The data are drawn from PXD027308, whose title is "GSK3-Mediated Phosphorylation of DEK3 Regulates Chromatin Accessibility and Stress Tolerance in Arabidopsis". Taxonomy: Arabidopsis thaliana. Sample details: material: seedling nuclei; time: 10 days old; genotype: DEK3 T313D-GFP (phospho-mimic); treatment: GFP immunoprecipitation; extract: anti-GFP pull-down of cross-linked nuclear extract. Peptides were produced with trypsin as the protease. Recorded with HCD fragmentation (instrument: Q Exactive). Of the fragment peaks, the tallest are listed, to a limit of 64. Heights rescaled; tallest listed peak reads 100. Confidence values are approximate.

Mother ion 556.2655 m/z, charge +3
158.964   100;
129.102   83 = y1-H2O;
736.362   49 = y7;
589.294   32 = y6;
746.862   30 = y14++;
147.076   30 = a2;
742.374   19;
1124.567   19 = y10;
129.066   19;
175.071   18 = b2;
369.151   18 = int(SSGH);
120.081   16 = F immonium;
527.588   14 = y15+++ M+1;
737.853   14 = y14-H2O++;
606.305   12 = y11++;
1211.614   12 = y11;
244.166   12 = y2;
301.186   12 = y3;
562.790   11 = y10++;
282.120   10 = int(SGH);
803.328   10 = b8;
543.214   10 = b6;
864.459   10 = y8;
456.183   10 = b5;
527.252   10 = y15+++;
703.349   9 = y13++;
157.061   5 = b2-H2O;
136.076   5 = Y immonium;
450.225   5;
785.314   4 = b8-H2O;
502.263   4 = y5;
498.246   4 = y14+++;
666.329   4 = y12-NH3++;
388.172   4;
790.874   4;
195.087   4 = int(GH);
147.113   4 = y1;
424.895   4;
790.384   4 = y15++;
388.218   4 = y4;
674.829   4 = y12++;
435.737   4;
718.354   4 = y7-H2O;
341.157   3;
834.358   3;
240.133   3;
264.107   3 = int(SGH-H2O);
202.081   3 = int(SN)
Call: SSSGHSPYKFSNSGPK
Certainty: very high
Mods: none; Calculated mass: 1665.7747 Da; Matched intensity: 75%; Measured neutral mass: 1665.775 Da